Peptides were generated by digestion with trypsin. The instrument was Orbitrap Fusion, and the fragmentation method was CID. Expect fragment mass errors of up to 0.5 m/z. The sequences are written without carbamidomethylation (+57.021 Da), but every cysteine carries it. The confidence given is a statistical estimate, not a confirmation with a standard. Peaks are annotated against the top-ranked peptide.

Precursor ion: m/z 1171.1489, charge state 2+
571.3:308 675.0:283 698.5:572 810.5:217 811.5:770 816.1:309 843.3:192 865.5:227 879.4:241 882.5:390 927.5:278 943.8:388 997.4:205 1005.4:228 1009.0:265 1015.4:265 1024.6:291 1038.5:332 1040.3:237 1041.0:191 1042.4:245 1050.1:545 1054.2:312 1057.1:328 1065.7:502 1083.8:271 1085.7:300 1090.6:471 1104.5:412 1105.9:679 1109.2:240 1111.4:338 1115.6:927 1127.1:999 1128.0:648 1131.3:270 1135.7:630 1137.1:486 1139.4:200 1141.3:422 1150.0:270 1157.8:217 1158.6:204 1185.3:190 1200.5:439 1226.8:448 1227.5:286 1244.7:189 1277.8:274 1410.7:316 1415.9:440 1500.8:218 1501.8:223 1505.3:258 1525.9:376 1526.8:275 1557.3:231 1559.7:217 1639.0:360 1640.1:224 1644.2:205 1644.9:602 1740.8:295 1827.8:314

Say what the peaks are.
* 698.5 = y7
* 811.5 = y8
* 1105.9 = y22²⁺
* 1115.6 = b10
* 1226.8 = y13
* 1410.7 = y15
* 1415.9 = b14
* 1525.9 = y16
* 1526.8 = y16 iso1
* 1639.0 = y17
* 1640.1 = y17 iso1

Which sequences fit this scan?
{"MNKSELIDAIAASADIPKAVAGR": "99%"}

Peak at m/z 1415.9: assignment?
mz=1415.9; ion=b14; description=the first 14 residues (MNKSELIDAIAASA), charge 1+

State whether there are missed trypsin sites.
It contains 2, located after K3 and K18.